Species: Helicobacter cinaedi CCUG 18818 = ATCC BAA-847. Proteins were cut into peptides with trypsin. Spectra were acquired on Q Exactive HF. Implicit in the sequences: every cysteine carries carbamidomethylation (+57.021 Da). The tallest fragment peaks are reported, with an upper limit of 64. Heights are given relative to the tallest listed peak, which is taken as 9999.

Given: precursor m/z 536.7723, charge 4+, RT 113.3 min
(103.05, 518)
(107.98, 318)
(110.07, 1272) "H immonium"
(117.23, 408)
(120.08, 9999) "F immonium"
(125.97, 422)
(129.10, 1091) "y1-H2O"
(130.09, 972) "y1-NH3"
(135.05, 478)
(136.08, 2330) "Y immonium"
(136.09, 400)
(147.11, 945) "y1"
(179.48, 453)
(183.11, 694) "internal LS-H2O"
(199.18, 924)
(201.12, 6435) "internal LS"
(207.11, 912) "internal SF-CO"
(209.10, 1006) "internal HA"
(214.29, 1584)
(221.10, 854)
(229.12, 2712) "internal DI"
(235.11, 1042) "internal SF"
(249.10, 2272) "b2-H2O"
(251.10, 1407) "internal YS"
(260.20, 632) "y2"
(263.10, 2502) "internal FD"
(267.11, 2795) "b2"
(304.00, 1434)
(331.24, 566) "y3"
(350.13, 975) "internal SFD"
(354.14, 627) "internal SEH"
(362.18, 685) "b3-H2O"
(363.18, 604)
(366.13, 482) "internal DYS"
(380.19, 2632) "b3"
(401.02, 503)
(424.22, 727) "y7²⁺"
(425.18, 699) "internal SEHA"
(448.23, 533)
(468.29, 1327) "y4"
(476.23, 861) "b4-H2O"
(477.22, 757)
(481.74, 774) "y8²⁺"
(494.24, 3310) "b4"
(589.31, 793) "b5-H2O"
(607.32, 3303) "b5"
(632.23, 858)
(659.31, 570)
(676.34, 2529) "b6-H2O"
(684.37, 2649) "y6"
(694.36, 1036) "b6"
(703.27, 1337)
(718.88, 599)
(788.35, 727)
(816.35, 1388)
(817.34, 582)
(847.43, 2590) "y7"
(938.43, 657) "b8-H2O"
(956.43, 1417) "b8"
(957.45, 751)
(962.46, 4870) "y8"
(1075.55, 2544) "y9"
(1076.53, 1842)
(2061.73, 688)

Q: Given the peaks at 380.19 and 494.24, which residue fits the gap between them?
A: With a residue mass of 114.04, asparagine (N) matches the gap of 114.05.

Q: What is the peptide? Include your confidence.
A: EHLNLSFDILDYSEHALK
Estimated confidence: 99%

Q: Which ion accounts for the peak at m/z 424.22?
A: Identity of m/z 424.22: y7²⁺ - the last 7 residues (YSEHALK), charge 2+.

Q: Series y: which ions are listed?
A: y1, y2, y3, y4, y6, y7, y8 and y9.

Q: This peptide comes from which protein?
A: 2-isopropylmalate synthase (leuA, A0AAI8MPV0), residues 493 to 510.